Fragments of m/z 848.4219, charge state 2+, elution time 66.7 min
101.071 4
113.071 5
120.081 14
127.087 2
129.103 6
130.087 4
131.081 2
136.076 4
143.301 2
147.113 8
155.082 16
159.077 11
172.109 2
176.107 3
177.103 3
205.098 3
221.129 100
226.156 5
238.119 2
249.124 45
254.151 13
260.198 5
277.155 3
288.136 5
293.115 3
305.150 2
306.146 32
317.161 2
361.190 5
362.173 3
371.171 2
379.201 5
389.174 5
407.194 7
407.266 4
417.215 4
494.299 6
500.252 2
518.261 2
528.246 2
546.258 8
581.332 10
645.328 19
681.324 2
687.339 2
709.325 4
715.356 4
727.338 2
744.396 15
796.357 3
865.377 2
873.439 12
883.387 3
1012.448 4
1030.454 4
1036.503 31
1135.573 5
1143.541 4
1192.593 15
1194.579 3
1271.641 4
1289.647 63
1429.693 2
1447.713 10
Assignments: 120.08 is imm F, 127.09 is int PG-CO, 129.10 is y1-H2O, 130.09 is y1-NH3, 131.08 is int GT-CO, 136.08 is imm Y, 147.11 is y1, 155.08 is int PG, 159.08 is int GT, 177.10 is int FG-CO, 205.10 is int FG, 221.13 is a2, 249.12 is b2, 254.15 is int PGV, 260.20 is y2, 288.14 is b3-H2O, 293.12 is int YE, 306.15 is b3, 379.20 is a4, 407.19 is b4, 407.27 is y3, 417.22 is int PGVY, 494.30 is y4, 546.26 is int PGVYE, 581.33 is y5, 645.33 is y11²⁺, 687.34 is y12-NH3²⁺, 709.33 is int PGVYEY, 715.36 is y13-H2O²⁺, 744.40 is y6, 873.44 is y7, 1036.50 is y8, 1135.57 is y9, 1192.59 is y10, 1271.64 is y11-H2O, 1289.65 is y11, 1447.71 is y13
Putative peptide: TFGTPGVYEYSSFLK, confident, 99%
Chemical formula: C81H114N16O24
Share of listed intensity explained: 86%
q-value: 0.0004
Taxon: Saccharomyces cerevisiae
Peptide ends: one end was not made by the enzyme

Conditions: The sample under study is from Saccharomyces cerevisiae. Experimental condition: material: mitochondria; genotype: wild type; method: Orbitrap Exploris 480, DDA positive mode. Proteolysis was carried out with trypsin. Dissociation method: HCD.